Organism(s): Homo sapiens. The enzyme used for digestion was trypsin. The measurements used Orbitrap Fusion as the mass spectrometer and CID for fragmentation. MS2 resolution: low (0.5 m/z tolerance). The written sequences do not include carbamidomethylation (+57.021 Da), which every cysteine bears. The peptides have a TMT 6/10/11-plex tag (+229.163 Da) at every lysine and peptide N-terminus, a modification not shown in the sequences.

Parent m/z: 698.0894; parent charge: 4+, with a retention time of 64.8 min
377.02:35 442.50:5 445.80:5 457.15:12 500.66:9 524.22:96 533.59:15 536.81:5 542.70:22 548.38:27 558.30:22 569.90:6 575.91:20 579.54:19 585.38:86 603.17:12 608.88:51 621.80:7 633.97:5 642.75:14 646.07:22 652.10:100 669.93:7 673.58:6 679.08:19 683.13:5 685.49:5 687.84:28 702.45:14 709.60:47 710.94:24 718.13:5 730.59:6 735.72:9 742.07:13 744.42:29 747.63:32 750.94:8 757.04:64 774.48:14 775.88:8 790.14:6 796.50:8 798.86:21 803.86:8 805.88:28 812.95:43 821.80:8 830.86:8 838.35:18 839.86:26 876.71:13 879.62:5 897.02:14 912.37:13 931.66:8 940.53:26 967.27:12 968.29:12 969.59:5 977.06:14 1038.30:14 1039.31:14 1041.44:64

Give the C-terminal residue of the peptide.
Lysine (K).

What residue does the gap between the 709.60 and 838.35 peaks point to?
Here the gap is 128.75, a match for glutamate (E) with its residue mass of 129.04.

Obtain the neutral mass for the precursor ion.
From (m/z − 1.00728) × 4 we get 2788.328 Da.

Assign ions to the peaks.
558.30: b3
709.60: y3
718.13: y9 2+
774.48: b5
838.35: y4
876.71: b13 2+
912.37: b14 2+
1041.44: b16 2+

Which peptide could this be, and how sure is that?
* SQLESHSDQNMHQAEEWFK | 0.98

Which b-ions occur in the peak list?
b3, b5, b13, b14 and b16.

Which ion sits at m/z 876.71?
Peak at m/z 876.71, assigned b13 2+: the first 13 residues (SQLESHSDQNMHQ), charge 2+.

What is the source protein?
Neurofilament medium polypeptide (NEFM, P07197), residues 275 to 293.

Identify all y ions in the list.
y3, y4 and y9.